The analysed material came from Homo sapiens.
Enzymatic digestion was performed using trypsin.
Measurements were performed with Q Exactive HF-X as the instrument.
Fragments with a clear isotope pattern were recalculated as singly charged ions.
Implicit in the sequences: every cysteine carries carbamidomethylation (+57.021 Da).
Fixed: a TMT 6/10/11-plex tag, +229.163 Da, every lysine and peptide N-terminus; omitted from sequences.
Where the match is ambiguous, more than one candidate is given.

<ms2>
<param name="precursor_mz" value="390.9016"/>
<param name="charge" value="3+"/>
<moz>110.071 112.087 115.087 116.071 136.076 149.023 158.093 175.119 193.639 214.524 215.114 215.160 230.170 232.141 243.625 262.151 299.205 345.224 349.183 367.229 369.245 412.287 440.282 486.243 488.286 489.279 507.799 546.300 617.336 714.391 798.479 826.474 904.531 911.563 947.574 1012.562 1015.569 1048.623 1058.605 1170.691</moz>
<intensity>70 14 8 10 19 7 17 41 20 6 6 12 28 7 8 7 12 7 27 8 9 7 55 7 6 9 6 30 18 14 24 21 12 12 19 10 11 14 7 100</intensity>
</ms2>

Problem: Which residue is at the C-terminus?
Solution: R (arginine).

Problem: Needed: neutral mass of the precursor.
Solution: First m/z − 1.00728, then × 3: 1169.683 Da.

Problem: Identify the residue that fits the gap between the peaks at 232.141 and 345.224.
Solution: The spacing comes out at 113.083. That corresponds to leucine or isoleucine (L/I), residue mass 113.084.

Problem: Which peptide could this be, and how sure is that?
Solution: RAPAGGSLGR
How sure: 0.99
Next best: nothing close

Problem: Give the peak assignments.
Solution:
mz,ion
175.12,y1
232.14,y2
345.22,y3
489.28,y5
546.30,y6
617.34,y7
714.39,y8
193.64,b1++
826.47,b7
158.09,y1-NH3
215.11,y2-NH3
349.18,y8-NH3++
440.28,b2-NH3
798.48,a7
1170.69,precursor
112.09,R-NH3 immonium
230.17,whole tag

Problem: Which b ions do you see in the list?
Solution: b1 and b7.

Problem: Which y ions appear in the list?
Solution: y1, y2, y3, y5, y6, y7 and y8.